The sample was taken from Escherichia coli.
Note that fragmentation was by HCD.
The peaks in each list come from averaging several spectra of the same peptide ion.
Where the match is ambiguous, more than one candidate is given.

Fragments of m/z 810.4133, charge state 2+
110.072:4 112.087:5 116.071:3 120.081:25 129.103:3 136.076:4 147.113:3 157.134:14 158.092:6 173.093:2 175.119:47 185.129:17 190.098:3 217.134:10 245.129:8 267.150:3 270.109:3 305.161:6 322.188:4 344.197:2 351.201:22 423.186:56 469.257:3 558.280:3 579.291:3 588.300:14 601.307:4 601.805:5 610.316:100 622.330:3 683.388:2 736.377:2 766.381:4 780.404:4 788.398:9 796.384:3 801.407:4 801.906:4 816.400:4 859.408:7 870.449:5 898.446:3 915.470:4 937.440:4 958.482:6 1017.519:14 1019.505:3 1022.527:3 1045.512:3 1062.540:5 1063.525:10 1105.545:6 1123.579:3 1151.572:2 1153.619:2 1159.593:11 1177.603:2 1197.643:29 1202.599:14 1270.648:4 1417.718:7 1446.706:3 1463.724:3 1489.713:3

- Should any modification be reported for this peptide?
  Yes; a sodium ion in place of a proton on D4.

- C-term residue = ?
  R (arginine).

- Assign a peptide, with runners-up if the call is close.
  IATDPFVGNLTFFR + a sodium ion in place of a proton (+21.982 Da) (site open)
Est. probability: 0.99
Close rivals: none close

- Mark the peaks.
  * 112.087 = immonium R-17
* 120.081 = immonium F
* 157.134 = a2
* 158.092 = y1-17
* 173.093 = AT internal
* 175.119 = y1
* 185.129 = b2
* 217.134 = PF-28 internal
* 245.129 = PF internal
* 305.161 = y2-17
* 322.188 = y2
* 344.197 = PFV internal
* 423.186 = b4
* 469.257 = y3
* 683.388 = y5
* 766.381 = b7
* 780.404 = y6-17
* 801.407 = prec-18(2+)
* 801.906 = prec-17(2+)
* 937.440 = b9
* 1123.579 = a11
* 1151.572 = b11
* 1197.643 = y10
* 1489.713 = y13-17

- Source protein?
  Elongation factor G (fusA, P0A6M8), residues 324 to 337.